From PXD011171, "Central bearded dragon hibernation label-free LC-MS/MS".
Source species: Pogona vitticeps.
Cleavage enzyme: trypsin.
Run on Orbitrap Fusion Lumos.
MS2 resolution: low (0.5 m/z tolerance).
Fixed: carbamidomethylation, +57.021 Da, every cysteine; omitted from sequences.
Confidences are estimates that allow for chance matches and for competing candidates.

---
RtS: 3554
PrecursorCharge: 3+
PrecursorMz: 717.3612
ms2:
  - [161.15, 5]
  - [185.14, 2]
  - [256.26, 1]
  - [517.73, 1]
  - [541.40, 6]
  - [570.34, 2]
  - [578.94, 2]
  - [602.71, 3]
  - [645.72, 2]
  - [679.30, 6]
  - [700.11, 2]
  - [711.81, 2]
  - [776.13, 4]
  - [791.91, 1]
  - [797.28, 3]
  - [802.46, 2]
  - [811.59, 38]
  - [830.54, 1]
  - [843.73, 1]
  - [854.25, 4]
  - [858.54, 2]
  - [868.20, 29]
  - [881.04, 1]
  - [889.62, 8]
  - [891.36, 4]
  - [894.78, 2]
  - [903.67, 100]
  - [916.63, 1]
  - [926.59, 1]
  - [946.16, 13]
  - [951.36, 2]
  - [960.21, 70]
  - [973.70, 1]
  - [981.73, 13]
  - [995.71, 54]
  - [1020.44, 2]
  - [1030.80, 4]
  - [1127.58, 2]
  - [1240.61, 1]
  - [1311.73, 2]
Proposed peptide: FMERDPDELRFNAIALAAA (very strong)
Calculated monoisotopic mass: 2149.0626 Da
Intensity explained: 79%
Backbone bonds with an ion: 7 of 18
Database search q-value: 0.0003
From protein: Ubiquitin carboxyl-terminal hydrolase (UCHL3, A0A6J0SWI4)
Measured neutral mass: 2149.062 Da
Fragment matches:
* 161.15 = y2 +AA
* 679.30 = b5
* 891.36 = b7 +PD
* 811.59 = b13 2+
* 541.40 = b13 3+
* 868.20 = b14 2+ +I
* 903.67 = b15 2+ +A
* 602.71 = b15 3+
* 960.21 = b16 2+ +L
* 995.71 = b17 2+ +A